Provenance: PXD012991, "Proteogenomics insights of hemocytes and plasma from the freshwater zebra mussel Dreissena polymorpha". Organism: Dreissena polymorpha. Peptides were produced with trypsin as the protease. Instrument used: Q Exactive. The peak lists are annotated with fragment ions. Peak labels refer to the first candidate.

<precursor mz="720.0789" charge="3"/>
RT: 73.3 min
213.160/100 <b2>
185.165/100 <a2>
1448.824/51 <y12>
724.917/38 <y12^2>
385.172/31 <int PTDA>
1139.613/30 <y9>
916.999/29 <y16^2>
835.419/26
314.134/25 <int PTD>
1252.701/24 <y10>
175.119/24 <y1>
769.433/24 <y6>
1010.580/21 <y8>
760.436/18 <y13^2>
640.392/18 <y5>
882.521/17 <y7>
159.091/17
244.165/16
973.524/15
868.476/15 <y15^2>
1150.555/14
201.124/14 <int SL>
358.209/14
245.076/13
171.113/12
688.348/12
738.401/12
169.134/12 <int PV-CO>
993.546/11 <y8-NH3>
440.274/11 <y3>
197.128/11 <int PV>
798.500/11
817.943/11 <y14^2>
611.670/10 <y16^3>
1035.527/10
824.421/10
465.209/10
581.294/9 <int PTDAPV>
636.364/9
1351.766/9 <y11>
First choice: IVIPTDAPVLEQIESLHKR, high
PTMs: none
Chemical formula: C97H164N26O29
Calculated monoisotopic mass: 2157.2158 Da
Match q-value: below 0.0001
From protein: Beta-ureidopropionase (DPMN_001585, A0A9D4RQZ1)
Position in protein: 80-98
Observed mass: 2157.215 Da
Order taken from the database: I1-V2, S15-L16, H17-K18
Looks chimeric with: SSIDSLFC(cam)AVNPK, 2+, precursor 719.36. Ions: y2 244.165, y3 358.209, y6 688.348, y7 835.419, y9 1035.527, y10 1150.555